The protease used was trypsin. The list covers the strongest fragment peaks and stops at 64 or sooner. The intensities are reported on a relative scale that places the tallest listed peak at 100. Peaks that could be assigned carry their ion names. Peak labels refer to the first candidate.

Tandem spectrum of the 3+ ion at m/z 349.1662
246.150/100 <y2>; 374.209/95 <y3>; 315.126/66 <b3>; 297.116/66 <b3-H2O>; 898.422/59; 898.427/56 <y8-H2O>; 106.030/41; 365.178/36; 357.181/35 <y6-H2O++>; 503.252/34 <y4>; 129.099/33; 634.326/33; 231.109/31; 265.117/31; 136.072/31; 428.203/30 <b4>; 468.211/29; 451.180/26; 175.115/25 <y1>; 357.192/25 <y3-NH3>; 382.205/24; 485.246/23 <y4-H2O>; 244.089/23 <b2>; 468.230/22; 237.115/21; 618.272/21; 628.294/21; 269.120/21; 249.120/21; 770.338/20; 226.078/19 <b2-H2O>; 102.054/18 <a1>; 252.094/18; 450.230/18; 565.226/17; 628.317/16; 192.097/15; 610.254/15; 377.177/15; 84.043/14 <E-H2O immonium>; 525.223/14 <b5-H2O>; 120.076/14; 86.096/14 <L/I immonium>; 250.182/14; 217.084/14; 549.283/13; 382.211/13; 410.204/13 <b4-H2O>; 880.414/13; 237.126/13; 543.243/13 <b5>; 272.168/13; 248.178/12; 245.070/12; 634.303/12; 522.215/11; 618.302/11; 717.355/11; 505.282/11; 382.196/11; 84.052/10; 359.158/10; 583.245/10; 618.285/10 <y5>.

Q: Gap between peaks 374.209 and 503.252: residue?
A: Spacing 129.043 -> glutamate (E), residue mass 129.043.

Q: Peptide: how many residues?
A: 9 amino acid residues.

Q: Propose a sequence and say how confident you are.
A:
- ENAIDEQAR: almost certain

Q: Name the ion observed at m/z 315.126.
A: m/z 315.126 corresponds to b3, i.e. the first 3 residues (ENA), charge 1+.

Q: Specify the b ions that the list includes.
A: b2, b3, b4 and b5.

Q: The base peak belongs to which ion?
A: Ion y2 is the peak at m/z 246.150: the last 2 residues (AR), charge 1+.

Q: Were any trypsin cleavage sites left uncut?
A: Missed cleavages: none.